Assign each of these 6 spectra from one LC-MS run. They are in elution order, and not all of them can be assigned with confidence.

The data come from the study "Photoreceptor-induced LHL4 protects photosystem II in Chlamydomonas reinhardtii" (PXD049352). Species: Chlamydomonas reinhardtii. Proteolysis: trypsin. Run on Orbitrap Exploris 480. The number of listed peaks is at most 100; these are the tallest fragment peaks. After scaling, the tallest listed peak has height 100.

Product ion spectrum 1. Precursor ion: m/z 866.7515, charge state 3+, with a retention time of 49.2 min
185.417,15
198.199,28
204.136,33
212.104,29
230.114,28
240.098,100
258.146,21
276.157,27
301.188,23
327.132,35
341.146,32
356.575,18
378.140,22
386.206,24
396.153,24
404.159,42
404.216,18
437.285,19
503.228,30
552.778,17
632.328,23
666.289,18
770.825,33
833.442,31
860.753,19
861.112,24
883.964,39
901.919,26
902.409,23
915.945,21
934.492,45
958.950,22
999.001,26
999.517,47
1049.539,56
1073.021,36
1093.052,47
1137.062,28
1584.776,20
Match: unassigned
Measured neutral mass: 2597.233 Da

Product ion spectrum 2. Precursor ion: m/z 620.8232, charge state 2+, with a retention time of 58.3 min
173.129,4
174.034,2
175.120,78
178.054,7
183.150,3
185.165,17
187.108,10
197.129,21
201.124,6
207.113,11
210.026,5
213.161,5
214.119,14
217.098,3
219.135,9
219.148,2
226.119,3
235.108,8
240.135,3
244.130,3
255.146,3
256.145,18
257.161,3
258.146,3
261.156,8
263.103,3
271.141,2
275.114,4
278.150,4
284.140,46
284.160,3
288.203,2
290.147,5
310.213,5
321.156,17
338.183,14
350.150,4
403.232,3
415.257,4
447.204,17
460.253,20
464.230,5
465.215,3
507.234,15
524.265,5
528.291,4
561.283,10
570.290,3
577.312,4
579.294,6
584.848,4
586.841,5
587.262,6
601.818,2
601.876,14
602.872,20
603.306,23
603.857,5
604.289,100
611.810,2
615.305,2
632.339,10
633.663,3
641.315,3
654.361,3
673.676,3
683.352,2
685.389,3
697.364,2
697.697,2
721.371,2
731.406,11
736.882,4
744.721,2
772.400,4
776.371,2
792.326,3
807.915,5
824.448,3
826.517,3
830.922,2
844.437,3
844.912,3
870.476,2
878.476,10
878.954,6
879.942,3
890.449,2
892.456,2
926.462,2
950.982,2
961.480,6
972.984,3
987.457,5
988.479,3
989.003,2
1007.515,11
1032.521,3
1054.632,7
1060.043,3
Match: none found
Measured neutral mass: 1239.632 Da

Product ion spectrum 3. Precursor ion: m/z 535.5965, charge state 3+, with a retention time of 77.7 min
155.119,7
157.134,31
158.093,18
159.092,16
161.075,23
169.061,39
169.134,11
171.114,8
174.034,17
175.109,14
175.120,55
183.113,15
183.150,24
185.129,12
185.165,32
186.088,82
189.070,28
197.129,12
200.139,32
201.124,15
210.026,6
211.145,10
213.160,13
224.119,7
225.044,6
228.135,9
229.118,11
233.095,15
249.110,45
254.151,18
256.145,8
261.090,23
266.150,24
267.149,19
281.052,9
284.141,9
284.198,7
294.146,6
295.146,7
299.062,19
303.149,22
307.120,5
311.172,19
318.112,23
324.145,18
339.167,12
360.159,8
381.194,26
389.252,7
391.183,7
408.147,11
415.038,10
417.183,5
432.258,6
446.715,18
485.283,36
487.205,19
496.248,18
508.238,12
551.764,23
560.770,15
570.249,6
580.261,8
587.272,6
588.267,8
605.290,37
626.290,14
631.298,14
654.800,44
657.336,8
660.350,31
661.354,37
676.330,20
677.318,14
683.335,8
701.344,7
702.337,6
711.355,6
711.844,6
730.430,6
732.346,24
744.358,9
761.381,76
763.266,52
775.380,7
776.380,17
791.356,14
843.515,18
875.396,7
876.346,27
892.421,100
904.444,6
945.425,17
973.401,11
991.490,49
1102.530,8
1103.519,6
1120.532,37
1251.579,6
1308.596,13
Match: unassigned
Measured neutral mass: 1603.768 Da

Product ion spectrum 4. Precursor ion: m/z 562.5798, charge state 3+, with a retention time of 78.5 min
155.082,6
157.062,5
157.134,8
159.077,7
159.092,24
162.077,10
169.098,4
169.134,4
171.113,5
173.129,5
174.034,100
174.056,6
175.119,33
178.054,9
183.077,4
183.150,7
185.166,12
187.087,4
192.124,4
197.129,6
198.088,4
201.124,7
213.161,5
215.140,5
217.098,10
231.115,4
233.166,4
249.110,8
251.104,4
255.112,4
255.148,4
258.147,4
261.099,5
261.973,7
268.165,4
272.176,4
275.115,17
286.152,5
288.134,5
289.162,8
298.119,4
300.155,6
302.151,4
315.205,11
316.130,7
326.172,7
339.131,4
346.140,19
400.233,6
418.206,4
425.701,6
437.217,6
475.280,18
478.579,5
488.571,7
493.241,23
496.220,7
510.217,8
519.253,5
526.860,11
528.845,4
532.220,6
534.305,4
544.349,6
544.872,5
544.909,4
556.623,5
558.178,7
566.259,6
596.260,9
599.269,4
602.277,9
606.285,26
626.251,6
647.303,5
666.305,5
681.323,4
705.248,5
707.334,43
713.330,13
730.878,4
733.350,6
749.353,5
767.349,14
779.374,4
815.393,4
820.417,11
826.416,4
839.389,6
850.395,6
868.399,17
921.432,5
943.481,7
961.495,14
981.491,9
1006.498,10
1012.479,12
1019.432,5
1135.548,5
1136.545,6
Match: no reliable match
Measured neutral mass: 1684.718 Da

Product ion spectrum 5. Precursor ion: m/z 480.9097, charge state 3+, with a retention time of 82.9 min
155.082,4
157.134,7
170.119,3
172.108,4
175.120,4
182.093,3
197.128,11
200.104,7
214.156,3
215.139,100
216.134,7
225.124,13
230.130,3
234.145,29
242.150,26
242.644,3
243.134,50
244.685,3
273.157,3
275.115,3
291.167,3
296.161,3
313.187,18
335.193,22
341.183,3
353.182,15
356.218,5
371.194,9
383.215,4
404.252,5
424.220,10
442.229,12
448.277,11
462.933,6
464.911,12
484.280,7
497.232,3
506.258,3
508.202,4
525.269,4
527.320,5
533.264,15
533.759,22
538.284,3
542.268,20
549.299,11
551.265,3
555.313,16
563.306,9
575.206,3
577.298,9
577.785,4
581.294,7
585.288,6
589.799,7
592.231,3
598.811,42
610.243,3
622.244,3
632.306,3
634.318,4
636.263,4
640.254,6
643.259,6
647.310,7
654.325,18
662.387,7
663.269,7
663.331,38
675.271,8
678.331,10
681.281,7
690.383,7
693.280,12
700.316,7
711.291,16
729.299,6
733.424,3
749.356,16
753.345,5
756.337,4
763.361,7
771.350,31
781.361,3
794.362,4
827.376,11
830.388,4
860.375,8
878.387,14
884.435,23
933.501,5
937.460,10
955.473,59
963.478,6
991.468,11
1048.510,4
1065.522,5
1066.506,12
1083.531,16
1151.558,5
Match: no confident match
Measured neutral mass: 1439.707 Da

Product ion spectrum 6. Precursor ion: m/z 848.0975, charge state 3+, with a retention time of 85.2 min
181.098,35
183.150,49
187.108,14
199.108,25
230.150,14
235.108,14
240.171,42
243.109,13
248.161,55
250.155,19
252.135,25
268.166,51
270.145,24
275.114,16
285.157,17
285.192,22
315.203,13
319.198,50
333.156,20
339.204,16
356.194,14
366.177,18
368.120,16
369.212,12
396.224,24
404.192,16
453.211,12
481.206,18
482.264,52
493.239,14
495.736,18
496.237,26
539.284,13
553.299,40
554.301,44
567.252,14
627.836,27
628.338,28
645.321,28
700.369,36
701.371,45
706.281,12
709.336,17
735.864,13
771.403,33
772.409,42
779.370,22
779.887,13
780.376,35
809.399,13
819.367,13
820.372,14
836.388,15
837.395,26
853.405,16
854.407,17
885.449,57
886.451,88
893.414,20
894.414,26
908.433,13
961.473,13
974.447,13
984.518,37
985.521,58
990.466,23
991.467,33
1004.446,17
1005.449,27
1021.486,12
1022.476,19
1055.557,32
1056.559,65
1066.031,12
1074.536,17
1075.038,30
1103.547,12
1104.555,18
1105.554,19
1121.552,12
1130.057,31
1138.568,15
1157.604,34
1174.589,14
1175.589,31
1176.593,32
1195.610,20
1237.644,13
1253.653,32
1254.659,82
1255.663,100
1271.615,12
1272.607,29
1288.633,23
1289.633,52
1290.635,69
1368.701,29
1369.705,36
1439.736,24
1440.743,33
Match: no reliable match
Measured neutral mass: 2541.271 Da
Several fragments fit a peptide of similar m/z: GPIQNLDDHLANPTAVNAFAYATK/3 at m/z 847.76, with y2+ 248.161, b3+ 268.166, y3+ 319.198, b4+ 396.224, y4+ 482.264, y5+ 553.299, y6+ 700.369, y7+ 771.403, b8+ 853.405, y8+ 885.449, y9+ 984.518, b9+ 990.466, y10+ 1055.557, b10+ 1103.547, b11+ 1174.589, y12+ 1253.653, b12+ 1288.633